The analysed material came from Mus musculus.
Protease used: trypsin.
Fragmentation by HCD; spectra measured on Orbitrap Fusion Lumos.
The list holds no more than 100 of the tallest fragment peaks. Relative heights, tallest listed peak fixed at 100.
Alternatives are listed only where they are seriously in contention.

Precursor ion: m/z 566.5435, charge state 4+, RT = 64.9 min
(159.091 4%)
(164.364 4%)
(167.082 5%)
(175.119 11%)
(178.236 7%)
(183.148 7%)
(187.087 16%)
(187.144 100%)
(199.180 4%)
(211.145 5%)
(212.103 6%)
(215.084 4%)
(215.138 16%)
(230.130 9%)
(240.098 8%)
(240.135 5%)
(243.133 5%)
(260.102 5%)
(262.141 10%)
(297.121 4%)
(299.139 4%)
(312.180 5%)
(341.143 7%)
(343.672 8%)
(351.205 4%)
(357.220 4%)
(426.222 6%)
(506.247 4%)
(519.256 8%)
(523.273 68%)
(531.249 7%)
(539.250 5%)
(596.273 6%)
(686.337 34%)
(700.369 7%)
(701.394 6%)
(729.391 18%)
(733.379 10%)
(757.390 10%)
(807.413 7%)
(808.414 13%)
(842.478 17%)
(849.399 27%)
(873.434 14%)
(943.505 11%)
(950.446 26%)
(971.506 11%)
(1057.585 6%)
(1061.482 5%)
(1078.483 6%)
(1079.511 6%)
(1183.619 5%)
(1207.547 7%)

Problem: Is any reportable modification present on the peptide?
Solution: No.

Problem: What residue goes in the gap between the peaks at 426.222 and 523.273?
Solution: The residue mass of proline (P) is 97.053, which matches the gap of 97.051.

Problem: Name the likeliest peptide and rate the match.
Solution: TLGGEKFPLIEQTYYPNHR, 0.99

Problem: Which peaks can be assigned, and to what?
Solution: 175.119 [y_1+], 183.148 [int(PL-CO)], 187.144 [a_2+], 211.145 [int(PL)], 212.103 [int(PN)], 215.138 [b_2+], 243.133 [int(IE)], 262.141 [y_4++], 312.180 [y_2+], 343.672 [y_5++], 426.222 [y_3+], 506.247 [y_4-NH3+], 523.273 [y_4+], 531.249 [y_8-NH3++], 686.337 [y_5+], 849.399 [y_6+], 950.446 [y_7+], 1061.482 [y_8-NH3+], 1207.547 [y_9+]